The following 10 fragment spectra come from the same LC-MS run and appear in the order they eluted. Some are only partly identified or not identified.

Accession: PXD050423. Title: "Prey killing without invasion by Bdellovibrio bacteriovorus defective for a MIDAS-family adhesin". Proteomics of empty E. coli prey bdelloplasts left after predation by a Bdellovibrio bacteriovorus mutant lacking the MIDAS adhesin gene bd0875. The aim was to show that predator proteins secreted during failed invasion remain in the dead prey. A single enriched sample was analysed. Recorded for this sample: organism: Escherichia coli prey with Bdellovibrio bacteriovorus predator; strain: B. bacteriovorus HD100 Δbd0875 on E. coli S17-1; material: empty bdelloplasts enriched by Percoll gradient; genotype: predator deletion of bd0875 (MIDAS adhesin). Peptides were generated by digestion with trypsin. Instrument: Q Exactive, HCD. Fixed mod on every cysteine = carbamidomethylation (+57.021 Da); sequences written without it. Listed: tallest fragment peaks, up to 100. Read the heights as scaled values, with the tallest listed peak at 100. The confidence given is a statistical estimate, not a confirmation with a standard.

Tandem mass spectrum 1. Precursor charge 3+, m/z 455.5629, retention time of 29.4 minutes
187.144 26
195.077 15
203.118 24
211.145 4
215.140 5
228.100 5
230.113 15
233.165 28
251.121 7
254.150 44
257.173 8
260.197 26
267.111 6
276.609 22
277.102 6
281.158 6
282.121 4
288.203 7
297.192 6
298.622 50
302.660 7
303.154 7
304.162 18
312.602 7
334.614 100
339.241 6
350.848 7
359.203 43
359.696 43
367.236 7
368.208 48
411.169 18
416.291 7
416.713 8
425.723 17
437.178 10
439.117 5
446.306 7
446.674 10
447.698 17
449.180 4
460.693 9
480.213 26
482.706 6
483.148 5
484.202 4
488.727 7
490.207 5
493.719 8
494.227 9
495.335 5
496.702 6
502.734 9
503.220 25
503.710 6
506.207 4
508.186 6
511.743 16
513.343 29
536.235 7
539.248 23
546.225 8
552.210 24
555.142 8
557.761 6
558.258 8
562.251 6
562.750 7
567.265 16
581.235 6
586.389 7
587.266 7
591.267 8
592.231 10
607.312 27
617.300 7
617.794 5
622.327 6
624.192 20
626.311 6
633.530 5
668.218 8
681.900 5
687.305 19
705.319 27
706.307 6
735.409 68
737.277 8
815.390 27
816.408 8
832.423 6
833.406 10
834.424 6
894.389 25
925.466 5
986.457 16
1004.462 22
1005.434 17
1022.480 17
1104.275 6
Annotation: no ion series assigned
Proposed sequence: no peptide assigned
Precursor neutral mass: 1363.667 Da

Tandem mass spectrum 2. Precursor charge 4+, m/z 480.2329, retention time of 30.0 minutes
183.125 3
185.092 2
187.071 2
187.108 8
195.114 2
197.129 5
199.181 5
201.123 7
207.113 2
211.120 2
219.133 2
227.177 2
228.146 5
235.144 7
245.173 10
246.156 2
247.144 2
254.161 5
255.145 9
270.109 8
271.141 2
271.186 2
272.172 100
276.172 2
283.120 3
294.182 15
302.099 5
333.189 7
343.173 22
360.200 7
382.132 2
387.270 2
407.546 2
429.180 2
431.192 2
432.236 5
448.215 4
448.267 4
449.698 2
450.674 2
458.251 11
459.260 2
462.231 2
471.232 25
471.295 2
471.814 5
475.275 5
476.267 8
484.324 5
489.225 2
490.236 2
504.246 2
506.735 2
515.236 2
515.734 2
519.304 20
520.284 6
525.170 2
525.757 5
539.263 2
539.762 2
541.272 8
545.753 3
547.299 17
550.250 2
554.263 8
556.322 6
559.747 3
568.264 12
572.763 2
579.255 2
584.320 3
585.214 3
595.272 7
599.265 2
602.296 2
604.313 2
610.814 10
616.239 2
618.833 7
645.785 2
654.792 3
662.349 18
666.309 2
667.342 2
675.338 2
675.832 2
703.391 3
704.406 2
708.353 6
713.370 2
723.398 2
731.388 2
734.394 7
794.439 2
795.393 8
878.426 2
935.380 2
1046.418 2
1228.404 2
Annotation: no ion series assigned
Proposed sequence: unassigned
Precursor neutral mass: 1916.902 Da

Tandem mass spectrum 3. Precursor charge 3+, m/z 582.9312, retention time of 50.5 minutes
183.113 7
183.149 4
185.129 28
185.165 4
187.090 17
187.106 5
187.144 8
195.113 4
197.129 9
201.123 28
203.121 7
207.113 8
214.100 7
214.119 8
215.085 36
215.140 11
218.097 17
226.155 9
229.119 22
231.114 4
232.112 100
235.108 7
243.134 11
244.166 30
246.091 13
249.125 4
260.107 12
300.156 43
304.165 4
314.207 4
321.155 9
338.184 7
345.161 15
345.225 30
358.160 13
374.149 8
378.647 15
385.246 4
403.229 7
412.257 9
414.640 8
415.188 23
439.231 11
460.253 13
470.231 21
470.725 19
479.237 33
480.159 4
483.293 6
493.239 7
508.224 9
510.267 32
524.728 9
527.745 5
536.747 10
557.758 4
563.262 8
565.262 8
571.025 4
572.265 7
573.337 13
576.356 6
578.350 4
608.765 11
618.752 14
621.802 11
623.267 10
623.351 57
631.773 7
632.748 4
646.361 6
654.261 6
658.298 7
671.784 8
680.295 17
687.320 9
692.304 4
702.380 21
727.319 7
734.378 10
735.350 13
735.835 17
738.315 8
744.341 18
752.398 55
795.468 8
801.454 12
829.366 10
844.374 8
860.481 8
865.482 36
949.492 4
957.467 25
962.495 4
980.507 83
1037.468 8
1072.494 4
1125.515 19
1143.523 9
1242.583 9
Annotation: no ion series assigned
Proposed sequence: not identified
Precursor neutral mass: 1745.772 Da

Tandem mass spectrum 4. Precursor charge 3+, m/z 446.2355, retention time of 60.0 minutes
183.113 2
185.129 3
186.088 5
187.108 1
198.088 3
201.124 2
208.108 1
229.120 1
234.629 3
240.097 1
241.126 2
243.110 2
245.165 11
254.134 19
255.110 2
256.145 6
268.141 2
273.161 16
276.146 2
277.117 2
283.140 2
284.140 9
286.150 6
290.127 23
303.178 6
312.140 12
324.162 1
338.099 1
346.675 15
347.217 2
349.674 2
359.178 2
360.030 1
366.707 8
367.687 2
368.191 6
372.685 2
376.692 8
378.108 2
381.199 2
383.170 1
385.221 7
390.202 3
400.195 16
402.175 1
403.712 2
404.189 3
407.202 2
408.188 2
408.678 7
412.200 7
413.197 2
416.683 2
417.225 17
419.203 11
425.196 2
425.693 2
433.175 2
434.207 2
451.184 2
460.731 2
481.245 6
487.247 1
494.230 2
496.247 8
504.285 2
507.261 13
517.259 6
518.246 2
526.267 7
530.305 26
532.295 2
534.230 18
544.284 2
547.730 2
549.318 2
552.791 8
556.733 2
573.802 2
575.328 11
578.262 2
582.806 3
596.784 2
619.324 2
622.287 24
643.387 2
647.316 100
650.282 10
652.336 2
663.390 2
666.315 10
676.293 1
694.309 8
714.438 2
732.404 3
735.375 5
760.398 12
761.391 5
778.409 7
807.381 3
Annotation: 286.150 y2-NH3; 303.178 y2; 400.195 y3-NH3; 417.225 y3; 425.196 y7-H2O^2; 425.693 y7-NH3^2; 434.207 y7^2; 517.259 y9-H2O^2; 526.267 y9^2; 530.305 y4; 573.802 y10-H2O^2; 582.806 y10^2; 643.387 y5; 666.315 a7; 676.293 b7-H2O; 694.309 b7; 714.438 y6; 807.381 b8
Proposed sequence: TALAIDAIINQR with a calcium ion in place of two protons (+37.947 Da) (unlocalised)
Posterior probability: 90%
Precursor neutral mass: 1335.685 Da

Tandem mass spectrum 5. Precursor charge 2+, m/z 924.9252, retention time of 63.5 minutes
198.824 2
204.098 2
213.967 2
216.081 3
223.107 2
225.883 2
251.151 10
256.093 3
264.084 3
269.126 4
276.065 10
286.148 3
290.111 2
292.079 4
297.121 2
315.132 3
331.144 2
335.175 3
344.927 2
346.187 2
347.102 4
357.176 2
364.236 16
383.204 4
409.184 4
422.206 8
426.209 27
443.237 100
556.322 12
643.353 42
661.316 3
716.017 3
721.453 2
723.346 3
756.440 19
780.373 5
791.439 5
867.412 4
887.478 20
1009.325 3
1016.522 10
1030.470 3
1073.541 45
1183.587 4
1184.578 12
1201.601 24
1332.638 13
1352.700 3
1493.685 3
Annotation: 264.084 internal CM-CO; 269.126 internal PGN; 276.065 internal DC; 292.079 internal CM; 297.121 internal QGE-H2O; 315.132 internal QGE; 346.187 y3; 347.102 internal ADC; 357.176 b4; 426.209 y4-NH3; 443.237 y4; 556.322 y5; 643.353 y6; 756.440 y7; 887.478 y8; 1016.522 y9; 1073.541 y10; 1183.587 y11-H2O; 1184.578 y11-NH3; 1201.601 y11; 1332.638 y12
Proposed sequence: GLADCMQGEMISLPGNR
Posterior probability: 99%
Formula: C74H125N23O26S3; Calculated mass: 1847.8328 Da; Intensity explained: 77%; Precursor neutral mass: 1847.836 Da; Termini: one end was not made by the enzyme

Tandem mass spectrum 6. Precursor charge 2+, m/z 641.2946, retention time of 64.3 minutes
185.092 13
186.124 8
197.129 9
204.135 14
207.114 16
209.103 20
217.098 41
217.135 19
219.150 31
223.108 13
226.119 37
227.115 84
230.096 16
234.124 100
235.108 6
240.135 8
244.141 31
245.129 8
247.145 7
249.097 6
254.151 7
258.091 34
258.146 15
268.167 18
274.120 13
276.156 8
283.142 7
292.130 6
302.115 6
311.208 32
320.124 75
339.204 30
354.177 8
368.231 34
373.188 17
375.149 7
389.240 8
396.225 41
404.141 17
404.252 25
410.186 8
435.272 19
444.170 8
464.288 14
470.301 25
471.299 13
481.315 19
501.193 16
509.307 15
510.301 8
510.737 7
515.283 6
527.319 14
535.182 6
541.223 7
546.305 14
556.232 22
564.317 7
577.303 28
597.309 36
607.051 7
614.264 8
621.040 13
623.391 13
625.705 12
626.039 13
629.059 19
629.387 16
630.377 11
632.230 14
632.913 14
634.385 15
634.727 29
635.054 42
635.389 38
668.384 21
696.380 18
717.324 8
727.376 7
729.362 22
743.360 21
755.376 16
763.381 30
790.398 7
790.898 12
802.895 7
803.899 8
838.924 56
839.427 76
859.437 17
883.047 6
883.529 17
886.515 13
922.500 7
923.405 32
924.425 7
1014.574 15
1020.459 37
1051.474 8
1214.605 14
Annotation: 234.124 a2; 258.146 y2-H2O; 276.156 y2; 373.188 y6-H2O^2; 389.240 y3; 501.193 b4-H2O; 510.737 y8^2; 577.303 y5; 763.381 y6; 923.405 y7; 1020.459 y8
Proposed sequence: NFPCWGMLEK
Posterior probability: 90%
Formula: C58H84N14O15S2; Calculated mass: 1280.5682 Da; Intensity explained: 15%; Precursor neutral mass: 1280.575 Da; Termini: one end was not made by the enzyme

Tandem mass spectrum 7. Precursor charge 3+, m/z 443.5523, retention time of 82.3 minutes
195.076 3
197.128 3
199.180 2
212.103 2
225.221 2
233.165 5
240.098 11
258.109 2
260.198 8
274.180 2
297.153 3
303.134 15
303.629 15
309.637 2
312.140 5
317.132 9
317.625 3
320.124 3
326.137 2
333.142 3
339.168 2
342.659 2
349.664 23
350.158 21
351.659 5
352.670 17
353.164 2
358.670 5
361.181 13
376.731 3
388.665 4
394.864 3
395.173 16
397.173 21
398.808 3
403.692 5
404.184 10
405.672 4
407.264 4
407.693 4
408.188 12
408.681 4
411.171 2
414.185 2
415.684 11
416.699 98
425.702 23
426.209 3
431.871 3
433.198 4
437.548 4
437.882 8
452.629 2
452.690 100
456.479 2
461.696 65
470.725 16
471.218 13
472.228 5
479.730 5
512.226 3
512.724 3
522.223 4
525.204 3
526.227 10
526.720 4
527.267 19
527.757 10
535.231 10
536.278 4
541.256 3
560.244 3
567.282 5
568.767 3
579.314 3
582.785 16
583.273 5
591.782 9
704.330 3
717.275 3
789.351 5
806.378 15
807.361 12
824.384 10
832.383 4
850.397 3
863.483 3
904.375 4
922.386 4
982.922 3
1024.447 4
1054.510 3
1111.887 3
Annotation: 240.098 b2-H2O; 258.109 b2; 260.198 y2; 407.264 y3; 414.185 y7-H2O^2; 437.548 prec-H2O^3; 437.882 prec-NH3^3; 470.725 y8-H2O^2; 471.218 y8-NH3^2; 479.730 y8^2; 527.267 y9-H2O^2; 527.757 y9-NH3^2; 536.278 y9^2; 579.314 y5; 591.782 y10-NH3^2; 789.351 b7-H2O; 807.361 b7; 904.375 b8-H2O; 922.386 b8; 1054.510 y9-NH3
Proposed sequence: EQLLEVGDFLK plus a calcium ion in place of two protons (+37.947 Da), site not determined
Posterior probability: 90%
Precursor neutral mass: 1327.635 Da

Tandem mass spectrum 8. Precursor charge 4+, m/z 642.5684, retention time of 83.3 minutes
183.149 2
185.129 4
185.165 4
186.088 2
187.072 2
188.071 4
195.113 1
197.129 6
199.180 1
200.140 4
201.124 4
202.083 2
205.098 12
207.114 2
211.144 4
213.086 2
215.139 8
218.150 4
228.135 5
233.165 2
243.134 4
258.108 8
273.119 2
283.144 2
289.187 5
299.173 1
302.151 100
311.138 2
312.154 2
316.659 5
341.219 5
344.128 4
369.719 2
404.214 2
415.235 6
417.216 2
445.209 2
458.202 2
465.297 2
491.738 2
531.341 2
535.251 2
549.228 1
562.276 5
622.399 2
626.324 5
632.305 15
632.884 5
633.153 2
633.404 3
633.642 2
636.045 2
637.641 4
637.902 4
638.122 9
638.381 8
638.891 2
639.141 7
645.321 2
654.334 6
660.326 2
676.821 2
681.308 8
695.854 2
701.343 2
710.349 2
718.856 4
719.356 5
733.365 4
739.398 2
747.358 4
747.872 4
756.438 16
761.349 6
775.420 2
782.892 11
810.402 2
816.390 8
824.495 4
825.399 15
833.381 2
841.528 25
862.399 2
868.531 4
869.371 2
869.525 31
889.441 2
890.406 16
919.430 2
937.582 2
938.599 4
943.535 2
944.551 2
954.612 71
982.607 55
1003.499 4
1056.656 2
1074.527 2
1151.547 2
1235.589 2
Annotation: 200.140 y2-H2O; 201.124 y2-NH3; 218.150 y2; 258.108 b3; 289.187 y3; 316.659 y6^2; 404.214 y4; 535.251 y5; 632.305 y6; 701.343 y7-H2O; 747.358 b14^2; 782.892 b15^2; 816.390 y17-H2O^2; 825.399 y17^2; 833.381 y9; 889.441 y18^2; 890.406 y10; 1003.499 y11; 1074.527 y12
Proposed sequence: GAELANSFKPDVIIALGGGSPMDAAK with a calcium ion in place of two protons (+37.947 Da) (unlocalised)
Posterior probability: 40%
Precursor neutral mass: 2566.244 Da

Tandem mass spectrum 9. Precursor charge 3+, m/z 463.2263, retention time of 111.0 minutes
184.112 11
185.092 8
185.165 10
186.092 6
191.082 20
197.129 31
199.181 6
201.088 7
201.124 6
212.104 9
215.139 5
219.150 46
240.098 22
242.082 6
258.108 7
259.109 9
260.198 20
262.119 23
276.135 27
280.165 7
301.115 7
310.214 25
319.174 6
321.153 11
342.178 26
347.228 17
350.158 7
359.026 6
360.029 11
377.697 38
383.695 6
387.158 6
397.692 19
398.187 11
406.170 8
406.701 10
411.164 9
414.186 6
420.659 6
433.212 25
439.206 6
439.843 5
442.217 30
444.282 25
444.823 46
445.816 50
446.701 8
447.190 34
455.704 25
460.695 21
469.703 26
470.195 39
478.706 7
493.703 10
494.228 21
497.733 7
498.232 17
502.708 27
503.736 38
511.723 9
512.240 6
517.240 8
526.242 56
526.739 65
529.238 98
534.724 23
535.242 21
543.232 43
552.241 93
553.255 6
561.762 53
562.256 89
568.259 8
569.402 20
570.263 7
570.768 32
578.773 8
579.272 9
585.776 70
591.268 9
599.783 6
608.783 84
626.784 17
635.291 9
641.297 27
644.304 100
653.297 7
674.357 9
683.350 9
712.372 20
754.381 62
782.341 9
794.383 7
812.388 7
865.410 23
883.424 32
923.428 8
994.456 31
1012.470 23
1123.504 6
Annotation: no ion series assigned
Proposed sequence: unassigned
Precursor neutral mass: 1386.657 Da

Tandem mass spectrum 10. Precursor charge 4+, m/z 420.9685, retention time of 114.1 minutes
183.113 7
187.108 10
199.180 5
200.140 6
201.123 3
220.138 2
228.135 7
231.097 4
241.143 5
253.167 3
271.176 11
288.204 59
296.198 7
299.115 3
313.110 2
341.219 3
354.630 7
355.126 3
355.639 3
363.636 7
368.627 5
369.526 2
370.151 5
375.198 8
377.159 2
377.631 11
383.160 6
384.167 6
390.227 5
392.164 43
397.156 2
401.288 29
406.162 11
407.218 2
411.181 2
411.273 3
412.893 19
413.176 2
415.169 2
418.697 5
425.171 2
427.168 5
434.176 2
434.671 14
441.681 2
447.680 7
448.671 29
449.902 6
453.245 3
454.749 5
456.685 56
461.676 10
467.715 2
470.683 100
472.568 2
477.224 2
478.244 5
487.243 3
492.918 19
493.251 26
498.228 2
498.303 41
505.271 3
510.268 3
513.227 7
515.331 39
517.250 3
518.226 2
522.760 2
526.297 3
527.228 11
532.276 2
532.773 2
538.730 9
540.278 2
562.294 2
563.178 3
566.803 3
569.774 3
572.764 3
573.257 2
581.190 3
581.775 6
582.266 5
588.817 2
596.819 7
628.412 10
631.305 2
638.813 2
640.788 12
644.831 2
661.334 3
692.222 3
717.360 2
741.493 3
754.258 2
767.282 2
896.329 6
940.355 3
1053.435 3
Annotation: 187.108 b2; 271.176 y2-NH3; 288.204 y2; 341.219 internal LLN; 401.288 y3; 454.749 y7^2; 498.303 y4-NH3; 505.271 y8^2; 515.331 y4; 562.294 y9^2; 628.412 y5; 741.493 y6; 940.355 b8; 1053.435 b9
Proposed sequence: SVEELNTELLNLLR + a calcium ion in place of two protons (+37.947 Da) (site open)
Posterior probability: 90%
Precursor neutral mass: 1679.845 Da